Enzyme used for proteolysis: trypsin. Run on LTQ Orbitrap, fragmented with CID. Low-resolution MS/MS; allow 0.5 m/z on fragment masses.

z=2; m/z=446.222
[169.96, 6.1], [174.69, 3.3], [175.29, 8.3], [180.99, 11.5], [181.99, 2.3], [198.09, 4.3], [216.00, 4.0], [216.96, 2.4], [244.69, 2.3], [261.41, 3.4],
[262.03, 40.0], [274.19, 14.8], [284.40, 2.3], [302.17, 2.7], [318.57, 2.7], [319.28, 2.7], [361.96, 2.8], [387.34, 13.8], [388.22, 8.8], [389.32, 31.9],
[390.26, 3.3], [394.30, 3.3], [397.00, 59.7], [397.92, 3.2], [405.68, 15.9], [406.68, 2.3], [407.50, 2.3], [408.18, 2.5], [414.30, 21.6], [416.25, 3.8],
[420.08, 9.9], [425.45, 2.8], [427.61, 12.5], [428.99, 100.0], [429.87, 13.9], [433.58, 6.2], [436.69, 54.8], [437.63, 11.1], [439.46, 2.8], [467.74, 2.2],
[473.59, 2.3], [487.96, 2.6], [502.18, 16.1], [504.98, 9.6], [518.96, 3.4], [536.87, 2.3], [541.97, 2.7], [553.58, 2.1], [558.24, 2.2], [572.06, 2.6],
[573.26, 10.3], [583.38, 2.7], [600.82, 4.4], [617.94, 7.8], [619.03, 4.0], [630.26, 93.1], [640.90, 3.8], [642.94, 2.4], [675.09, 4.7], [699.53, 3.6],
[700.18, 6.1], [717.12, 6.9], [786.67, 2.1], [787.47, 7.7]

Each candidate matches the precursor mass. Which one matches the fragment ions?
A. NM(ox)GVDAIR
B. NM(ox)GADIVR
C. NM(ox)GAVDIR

B, sequence NM(ox)GADIVR. The b and y ions that match come to 7 for A, 13 for B and 9 for C.

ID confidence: 0.99
Peak assignments: y1 +R (175.29) | y2 +V (274.19) | y3 +I (387.34) | y4 +D (502.18) | y5 +A (573.26) | y6 +G (630.26) | y7²⁺ +M(ox) (389.32) | b2 +NM(ox) (262.03) | b5 +GAD (504.98) | b7 +IV (717.12) | b7-NH3 (700.18)